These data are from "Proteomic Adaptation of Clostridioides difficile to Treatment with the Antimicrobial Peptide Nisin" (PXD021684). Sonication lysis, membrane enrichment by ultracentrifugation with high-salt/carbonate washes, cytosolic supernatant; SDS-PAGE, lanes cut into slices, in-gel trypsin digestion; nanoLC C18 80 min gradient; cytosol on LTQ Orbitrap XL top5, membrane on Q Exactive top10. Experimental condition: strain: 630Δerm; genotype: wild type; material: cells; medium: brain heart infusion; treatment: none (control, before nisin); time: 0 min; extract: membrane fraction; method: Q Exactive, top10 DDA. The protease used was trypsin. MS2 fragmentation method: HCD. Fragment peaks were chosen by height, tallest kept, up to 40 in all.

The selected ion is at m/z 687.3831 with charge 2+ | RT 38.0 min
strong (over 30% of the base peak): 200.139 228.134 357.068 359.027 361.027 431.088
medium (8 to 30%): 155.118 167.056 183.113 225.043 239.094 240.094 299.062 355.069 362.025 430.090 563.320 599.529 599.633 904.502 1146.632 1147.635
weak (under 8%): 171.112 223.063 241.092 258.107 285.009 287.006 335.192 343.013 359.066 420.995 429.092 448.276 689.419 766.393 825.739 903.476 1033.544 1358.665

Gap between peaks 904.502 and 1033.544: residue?
Peak-to-peak difference 129.042; matches glutamate (E), residue mass 129.043.

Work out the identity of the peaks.
335.192: y3, 448.276: y4, 689.419: y6, 904.502: y8, 1033.544: y9, 1146.632: y10, 228.134: b2, 200.139: a2, 1147.635: y10 13C

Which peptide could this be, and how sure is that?
NILESQIQITSK, probability 0.99

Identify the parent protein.
MotA/TolQ/ExbB proton channel (CD630_07440, Q189U2), residues 126 to 137.

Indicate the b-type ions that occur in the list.
b2.